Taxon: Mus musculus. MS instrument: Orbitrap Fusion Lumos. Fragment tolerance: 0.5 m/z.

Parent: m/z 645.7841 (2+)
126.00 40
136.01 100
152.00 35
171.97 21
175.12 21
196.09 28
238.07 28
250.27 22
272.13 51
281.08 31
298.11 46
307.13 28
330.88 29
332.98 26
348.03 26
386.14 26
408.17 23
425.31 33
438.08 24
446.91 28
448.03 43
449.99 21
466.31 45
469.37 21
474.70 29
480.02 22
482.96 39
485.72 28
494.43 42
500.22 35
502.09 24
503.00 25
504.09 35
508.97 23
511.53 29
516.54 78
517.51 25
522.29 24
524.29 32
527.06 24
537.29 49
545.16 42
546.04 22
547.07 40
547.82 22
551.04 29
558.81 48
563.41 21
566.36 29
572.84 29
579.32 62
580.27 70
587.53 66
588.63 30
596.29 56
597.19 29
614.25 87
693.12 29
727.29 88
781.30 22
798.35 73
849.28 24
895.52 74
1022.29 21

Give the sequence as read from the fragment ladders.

Precursor m/z 645.7841, charge 2+, neutral mass 1289.554 Da.

y ladder, starting at 19.018 for water plus a proton, read from the C-terminus:
y1 175.12: +156.10 = R
y2 272.13: +97.01 = P
y3 386.14: +114.01 = N
y4 500.22: +114.08 = N
y5 614.25: +114.03 = N
y6 727.29: +113.04 = L/I
y7 798.35: +71.06 = A
y8 895.52: +97.17 = P
Remainder from the last y ion to MH+: 395.04 = an unread stretch

That gives <395.04>PALNNNPR; these steps do not settle the rest. Any L could be I.

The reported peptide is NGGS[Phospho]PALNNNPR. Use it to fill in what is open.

395.04 = NGGS[Phospho] (calculated 395.084)
Whole peptide: calculated 1289.551 Da, measured 1289.554.

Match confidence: near certain, 99%
Assignments: y1 (175.12); y2 (272.13); y3 (386.14); y4 (500.22); y5 (614.25); y6 (727.29); y7 (798.35); y8 (895.52); b2 (171.97); y9-H3PO4++ (482.96); b4-H3PO4 (298.11); b7-H3PO4 (579.32)